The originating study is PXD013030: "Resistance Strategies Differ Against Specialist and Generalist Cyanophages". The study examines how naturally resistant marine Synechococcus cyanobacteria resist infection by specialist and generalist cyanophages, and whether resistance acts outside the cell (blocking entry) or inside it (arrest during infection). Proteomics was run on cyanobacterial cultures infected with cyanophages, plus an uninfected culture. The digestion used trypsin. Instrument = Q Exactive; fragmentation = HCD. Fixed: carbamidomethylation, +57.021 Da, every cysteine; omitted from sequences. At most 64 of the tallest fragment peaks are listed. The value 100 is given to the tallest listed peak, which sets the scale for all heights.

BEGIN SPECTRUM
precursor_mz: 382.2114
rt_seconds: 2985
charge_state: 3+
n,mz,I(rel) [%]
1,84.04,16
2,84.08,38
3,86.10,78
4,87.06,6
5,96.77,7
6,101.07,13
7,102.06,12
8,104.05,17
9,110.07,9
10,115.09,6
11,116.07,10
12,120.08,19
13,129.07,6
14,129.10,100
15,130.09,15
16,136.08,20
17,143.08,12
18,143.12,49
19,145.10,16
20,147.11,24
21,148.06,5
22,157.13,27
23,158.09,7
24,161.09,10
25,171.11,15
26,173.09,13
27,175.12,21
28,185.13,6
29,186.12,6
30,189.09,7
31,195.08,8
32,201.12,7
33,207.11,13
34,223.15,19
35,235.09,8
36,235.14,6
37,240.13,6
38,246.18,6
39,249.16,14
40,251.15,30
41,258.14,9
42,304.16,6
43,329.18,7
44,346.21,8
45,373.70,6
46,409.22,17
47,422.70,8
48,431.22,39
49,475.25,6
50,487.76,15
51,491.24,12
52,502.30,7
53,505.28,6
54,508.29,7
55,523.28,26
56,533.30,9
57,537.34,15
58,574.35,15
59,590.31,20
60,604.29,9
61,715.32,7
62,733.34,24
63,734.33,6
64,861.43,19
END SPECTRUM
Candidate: VAIKEEEAQK - confident, 99%
Formula: C49H85N13O18; Precursor error: -1.0 ppm; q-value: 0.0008; Precursor neutral mass: 1143.612 Da; Termini: one end was not made by the enzyme; Residues whose order the peaks leave open: A8-Q9
Peaks accounted for: 129.10 is y1-H2O; 86.10 is L/I immonium; 143.12 is a2; 431.22 is y7^2+; 84.08 is K-NH3 immonium; 523.28 is y9^2+; 147.11 is y1; 733.34 is y6; 861.43 is y7; 84.04 is E-H2O immonium; 130.09 is y1-NH3; 171.11 is b2; 487.76 is y8^2+; 101.07 is Q immonium; 102.06 is E immonium; 604.29 is y5; 258.14 is y2-NH3; 422.70 is y7-NH3^2+; 346.21 is y3; 715.32 is y6-H2O; 329.18 is y3-NH3; 475.25 is y4